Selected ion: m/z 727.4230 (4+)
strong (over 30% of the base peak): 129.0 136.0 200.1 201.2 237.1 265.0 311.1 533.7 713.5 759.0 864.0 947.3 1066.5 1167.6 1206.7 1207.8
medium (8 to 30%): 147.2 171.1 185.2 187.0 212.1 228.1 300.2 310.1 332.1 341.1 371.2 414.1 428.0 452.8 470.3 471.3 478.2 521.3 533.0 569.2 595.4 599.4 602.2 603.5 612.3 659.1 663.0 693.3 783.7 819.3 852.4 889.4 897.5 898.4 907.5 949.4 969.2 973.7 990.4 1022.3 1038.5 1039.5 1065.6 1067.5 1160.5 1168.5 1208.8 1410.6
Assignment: NLLEVQGPETVPLPNVPAASLPAKPVKK
ID confidence: good
Modified residues: none
Share of listed intensity explained: 31%
Precursor neutral mass: 2905.663 Da
Assignments: 129.0 -> y1-H2O, 147.2 -> y1, 200.1 -> a2, 228.1 -> b2, 300.2 -> y5++, 341.1 -> b3, 470.3 -> b4, 569.2 -> b5, 599.4 -> y5, 759.0 -> y15++, 864.0 -> y17++, 1038.5 -> y10, 1206.7 -> y12, 1207.8 -> y12 13C

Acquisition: The sample derives from Xenopus laevis. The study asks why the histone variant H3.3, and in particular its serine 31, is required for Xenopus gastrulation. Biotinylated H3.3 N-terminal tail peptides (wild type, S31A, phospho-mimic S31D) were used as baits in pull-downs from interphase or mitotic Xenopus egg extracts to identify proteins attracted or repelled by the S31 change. Experimental condition: material: egg extract; extract: biotinylated H3.3 N-terminal tail peptide pull-down, streptavidin beads. Enzyme: trypsin. MS instrument: Orbitrap Fusion | fragmentation: HCD. Fragment tolerance: 0.5 m/z.